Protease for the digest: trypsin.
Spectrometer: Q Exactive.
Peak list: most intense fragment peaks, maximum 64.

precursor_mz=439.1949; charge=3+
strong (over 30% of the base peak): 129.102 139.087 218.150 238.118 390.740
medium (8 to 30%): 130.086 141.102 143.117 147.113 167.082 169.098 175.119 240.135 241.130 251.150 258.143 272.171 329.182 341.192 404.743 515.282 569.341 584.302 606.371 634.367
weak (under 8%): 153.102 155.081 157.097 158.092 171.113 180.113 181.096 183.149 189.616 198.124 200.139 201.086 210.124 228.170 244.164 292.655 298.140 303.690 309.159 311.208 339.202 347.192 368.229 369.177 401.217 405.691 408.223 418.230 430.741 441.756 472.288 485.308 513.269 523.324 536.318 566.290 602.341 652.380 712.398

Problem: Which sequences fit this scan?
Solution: S[Phospho]PAAVKS[Phospho]PAEAK
Assignment confidence: near certain, 99%
Other contenders: none found

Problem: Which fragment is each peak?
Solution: 129.102: y_1-H2O, 130.086: y_1-NH3, 147.113: y_1, 167.082: b_2-H3PO4, 200.139: y_2-H2O, 218.150: y_2, 238.118: b_3-H3PO4, 240.135: int. PAA, 258.143: y_5++, 292.655: y_6-H3PO4++, 298.140: int. PAE, 309.159: b_4-H3PO4, 329.182: y_3-H2O, 339.202: int. PAAV, 347.192: y_3, 369.177: int. PAEA, 405.691: y_7++, 408.223: b_5-H3PO4, 418.230: y_4, 441.756: y_9-H3PO4++, 515.282: y_5, 536.318: b_6-H3PO4, 584.302: y_6-H3PO4, 712.398: y_7-H3PO4

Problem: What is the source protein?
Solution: Neurofilament heavy polypeptide (Nefh, P19246), residues 721 to 732.

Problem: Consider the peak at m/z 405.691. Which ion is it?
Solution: The peak at m/z 405.691 belongs to y_7++, i.e. the last 7 residues (KSPAEAK), charge 2+.

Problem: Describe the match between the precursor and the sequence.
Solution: With a calculated m/z of 439.1947, the error comes to +0.5 ppm.

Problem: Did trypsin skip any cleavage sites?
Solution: Total missed: 1 (after K6).